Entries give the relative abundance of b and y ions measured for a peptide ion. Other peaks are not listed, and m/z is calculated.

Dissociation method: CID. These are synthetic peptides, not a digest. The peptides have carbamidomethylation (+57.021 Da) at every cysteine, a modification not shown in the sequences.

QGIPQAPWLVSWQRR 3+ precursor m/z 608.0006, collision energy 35
175.119	0.03 y1
186.087	0.50 b2
230.143	0.04 y3(2+)
299.171	10.30 b3
396.224	0.55 b4
459.279	0.12 y3
524.283	0.03 b5
565.815	0.14 y8(2+)
614.341	3.35 y9(2+)
649.859	8.37 y10(2+)
692.373	3.58 b7
713.889	4.52 y11(2+)
732.390	0.03 y5
762.415	100.00 y12(2+)
818.957	2.80 y13(2+)
824.441	0.13 b14(2+)
831.458	0.03 y6
847.468	0.73 y14(2+)
991.536	0.18 b9

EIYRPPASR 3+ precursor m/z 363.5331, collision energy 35
167.098	0.10 y3(2+)
175.119	4.32 y1
215.624	2.87 y4(2+)
243.134	1.86 b2
262.151	2.49 y2
264.150	41.11 y5(2+)
330.179	2.42 b5(2+)
333.188	4.03 y3
342.201	100.00 y6(2+)
378.706	0.71 b6(2+)
406.197	1.44 b3
414.224	3.42 b7(2+)
423.733	32.03 y7(2+)
430.241	11.94 y4
527.294	11.03 y5
659.351	0.44 b5

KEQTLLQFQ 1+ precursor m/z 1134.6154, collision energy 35
386.203	2.16 b3
422.203	1.40 y3
487.251	1.55 b4
535.287	1.69 y4
600.335	12.40 b5
648.372	2.41 y5
713.419	34.96 b6
749.419	3.07 y6
841.478	46.04 b7
877.478	5.80 y7
988.546	100.00 b8
1006.520	5.40 y8

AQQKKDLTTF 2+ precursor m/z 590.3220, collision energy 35
166.086	2.78 y1
200.103	27.98 b2
267.134	46.80 y2
328.162	15.49 b3
350.193	6.69 b6(2+)
368.182	11.93 y3
406.735	5.58 b7(2+)
426.745	3.35 y7(2+)
456.257	6.77 b4
457.259	23.18 b8(2+)
481.266	16.94 y4
490.774	39.62 y8(2+)
507.783	100.00 b9(2+)
554.803	9.63 y9(2+)
584.352	7.90 b5
596.293	3.61 y5
699.378	19.85 b6
724.388	38.67 y6
812.462	42.60 b7
852.483	37.21 y7
913.510	67.43 b8
980.541	36.40 y8
1014.558	3.40 b9